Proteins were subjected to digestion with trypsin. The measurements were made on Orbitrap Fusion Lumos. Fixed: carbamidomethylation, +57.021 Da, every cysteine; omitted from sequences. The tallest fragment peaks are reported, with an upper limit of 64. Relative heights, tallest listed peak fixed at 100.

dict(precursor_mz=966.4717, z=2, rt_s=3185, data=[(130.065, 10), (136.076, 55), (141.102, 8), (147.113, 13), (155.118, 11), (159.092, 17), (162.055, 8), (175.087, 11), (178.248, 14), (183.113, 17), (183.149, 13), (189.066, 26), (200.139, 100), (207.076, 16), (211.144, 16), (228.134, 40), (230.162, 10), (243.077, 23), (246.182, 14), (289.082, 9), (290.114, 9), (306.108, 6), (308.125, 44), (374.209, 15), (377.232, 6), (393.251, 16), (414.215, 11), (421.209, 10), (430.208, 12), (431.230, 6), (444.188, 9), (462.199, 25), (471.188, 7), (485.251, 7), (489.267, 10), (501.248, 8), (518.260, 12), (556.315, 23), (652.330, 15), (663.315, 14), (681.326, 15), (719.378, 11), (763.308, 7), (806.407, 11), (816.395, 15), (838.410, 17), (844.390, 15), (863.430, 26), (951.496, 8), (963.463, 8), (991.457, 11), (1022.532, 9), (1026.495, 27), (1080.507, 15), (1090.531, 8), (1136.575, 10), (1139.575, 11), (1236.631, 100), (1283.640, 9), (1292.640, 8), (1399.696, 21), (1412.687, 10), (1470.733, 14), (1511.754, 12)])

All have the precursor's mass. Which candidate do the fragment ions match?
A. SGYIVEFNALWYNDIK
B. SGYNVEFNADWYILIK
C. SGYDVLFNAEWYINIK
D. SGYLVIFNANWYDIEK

The answer is A. Matched ions (b and y): 12 for A, 2 for B, 2 for C and 5 for D.

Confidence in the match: good, 90%
Ion assignments: 136.076 [immonium Y]; 308.125 [b3]; 462.199 [EFNA internal]; 159.092 [immonium W]; 838.410 [y6]; 652.330 [y5]; 147.113 [y1]; 1511.754 [y12]; 1412.687 [y11]; 489.267 [y4]; 421.209 [b4]; 1136.575 [y9]; 290.114 [b3-H2O]; 1283.640 [y10]; 1022.532 [y8]; 951.496 [y7]; 963.463 [b9-H2O]; 485.251 [NALW internal]